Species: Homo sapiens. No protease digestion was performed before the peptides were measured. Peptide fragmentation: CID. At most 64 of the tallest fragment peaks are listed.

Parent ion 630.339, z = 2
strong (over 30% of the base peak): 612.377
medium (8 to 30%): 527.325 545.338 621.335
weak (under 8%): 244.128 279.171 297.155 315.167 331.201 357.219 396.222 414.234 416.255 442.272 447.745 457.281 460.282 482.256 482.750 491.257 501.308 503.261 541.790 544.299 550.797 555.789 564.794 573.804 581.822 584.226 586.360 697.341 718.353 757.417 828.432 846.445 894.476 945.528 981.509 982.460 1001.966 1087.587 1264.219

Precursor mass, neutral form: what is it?
1258.663 Da, obtained as 2 × (m/z − 1.00728).

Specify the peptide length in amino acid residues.
13 residues in total.

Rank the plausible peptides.
TAAAVKSGAHSFI
Confidence: near certain, 99%

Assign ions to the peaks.
244.128 b3, 279.171 y2, 297.155 b4-H2O, 315.167 b4, 396.222 b5-H2O, 414.234 b5, 447.745 b10++, 482.256 b11-H2O++, 482.750 b11-NH3++, 491.257 b11++, 503.261 y4, 544.299 y11++, 555.789 b12-H2O++, 564.794 b12++, 621.335 precursor-H2O++, 718.353 y7, 757.417 b9, 828.432 y8-H2O, 846.445 y8, 894.476 b10, 945.528 y9, 981.509 b11, 1087.587 y11

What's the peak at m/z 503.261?
The peak at m/z 503.261 is the ion y4, which here means the last 4 residues (HSFI), charge 1+.